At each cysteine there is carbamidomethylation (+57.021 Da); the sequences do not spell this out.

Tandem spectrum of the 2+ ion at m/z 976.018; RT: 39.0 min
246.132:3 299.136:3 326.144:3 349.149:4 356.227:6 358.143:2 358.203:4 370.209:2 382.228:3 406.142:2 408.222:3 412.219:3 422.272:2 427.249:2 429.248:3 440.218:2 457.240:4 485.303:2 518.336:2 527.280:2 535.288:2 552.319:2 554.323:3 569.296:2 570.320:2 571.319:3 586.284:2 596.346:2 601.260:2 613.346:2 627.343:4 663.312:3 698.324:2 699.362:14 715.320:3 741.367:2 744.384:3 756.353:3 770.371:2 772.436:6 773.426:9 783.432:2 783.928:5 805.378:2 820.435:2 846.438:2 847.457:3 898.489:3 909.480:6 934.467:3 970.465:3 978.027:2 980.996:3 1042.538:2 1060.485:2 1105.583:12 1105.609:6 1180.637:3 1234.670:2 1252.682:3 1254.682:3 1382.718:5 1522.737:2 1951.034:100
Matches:
  SAGGIALEFPVHPIQETGK	probable, 90%
Modifications: none
Molecular formula: C88H139N23O27
Bonds covered: 6 of 18
Protein match: Dihydroxy-acid dehydratase (CA606_06105, A0A290MWG7)
Protein's organism: Caulobacter vibrioides
Precursor neutral mass: 1950.021 Da
Stretches of unproven order: S1-I5, P10-V11, H12-K19
Peak assignments:
429.25	a6
457.24	b6
552.32	b7-H2O
570.32	b7
699.36	b8
783.43	y14²⁺
846.44	b9
909.48	y8
1042.54	b11
1105.61	y10
1234.67	y11-H2O
1252.68	y11
1951.03	p

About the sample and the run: The sample derives from Caulobacter vibrioides NA1000. Proteins were proteolysed with trypsin. The experiment used timsTOF Pro as its mass spectrometer.